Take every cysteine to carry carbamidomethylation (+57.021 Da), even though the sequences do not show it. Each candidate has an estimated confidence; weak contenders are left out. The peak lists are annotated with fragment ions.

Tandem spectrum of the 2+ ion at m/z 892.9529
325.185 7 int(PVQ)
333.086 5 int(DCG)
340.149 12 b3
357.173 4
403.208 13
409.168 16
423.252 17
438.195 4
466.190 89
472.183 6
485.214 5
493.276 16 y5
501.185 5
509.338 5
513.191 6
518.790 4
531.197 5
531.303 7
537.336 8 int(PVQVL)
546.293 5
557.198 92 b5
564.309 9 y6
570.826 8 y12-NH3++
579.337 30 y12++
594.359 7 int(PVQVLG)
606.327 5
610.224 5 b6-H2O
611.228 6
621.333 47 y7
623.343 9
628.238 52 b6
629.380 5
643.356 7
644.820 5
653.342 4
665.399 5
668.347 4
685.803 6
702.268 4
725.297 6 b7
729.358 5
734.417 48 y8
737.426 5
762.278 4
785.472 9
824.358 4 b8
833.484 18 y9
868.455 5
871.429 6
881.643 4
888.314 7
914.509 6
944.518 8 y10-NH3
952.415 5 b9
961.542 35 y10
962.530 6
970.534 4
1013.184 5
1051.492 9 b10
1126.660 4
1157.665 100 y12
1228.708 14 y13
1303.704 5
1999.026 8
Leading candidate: [-17.0265]-QLDCGAPVQVLGAAAFGK [confident, 99%]
Calculated mass: 1783.8927 Da; Error: -0.8 ppm; Explained intensity: 62%; Observed mass: 1783.891 Da; Residues whose order the peaks leave open: Q1-D3, C4-G5, A14-K18

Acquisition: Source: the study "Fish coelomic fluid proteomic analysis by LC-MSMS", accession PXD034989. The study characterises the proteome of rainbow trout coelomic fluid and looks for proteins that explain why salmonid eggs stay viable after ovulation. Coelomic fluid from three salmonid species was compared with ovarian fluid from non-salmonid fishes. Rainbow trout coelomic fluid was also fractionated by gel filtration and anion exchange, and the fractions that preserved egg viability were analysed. The peptides result from digestion with trypsin. The instrument used was timsTOF Pro.